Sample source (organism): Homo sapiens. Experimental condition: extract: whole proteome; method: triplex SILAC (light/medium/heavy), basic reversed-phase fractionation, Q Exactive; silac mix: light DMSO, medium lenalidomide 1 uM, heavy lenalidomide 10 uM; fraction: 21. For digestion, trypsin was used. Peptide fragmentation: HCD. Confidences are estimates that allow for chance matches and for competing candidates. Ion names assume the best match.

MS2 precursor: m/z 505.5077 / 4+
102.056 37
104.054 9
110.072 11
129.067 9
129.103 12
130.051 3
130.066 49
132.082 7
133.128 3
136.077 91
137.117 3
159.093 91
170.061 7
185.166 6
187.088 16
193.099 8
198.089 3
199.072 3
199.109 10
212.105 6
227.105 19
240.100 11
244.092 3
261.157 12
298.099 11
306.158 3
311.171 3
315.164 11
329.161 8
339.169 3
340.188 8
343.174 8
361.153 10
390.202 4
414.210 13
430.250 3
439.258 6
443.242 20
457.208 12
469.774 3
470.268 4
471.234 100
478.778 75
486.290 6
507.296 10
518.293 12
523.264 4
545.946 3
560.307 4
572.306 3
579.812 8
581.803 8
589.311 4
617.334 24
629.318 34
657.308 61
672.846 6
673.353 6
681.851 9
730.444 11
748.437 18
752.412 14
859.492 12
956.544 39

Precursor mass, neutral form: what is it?
2018.002 Da, i.e. (m/z − 1.00728) × 4.

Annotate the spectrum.
261.157 → y2
390.202 → y3
518.293 → y4
730.444 → y6
859.492 → y7
430.250 → y7^2+
956.544 → y8
478.778 → y8^2+
560.307 → y9^2+
617.334 → y11^2+
681.851 → y12^2+
343.174 → b3
414.210 → b4
471.234 → b5
657.308 → b6
329.161 → b6^2+
129.103 → y1-H2O
187.088 → y3-NH3^2+
469.774 → y8-H2O^2+
470.268 → y8-NH3^2+
579.812 → y10-H2O^2+
672.846 → y12-H2O^2+
629.318 → a6
129.067 → internal AG
199.109 → internal PE-CO
227.105 → internal PE
244.092 → internal EN
340.188 → internal PEI
439.258 → internal PEIV
102.056 → E immonium
136.077 → Y immonium
159.093 → W immonium
673.353 → y12-H2O^2+ isotope

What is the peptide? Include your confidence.
- RGEAGWEGGYPEIVKENK (99%)

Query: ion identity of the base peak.
It is b5 at m/z 471.234: the first 5 residues (RGEAG), charge 1+.

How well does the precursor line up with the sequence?
Computed m/z 505.5037, giving +7.9 ppm error.

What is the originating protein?
RNA cytosine C(5)-methyltransferase NSUN2 (NSUN2, Q08J23), residues 29 to 46.

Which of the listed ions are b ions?
b3, b4, b5 and b6.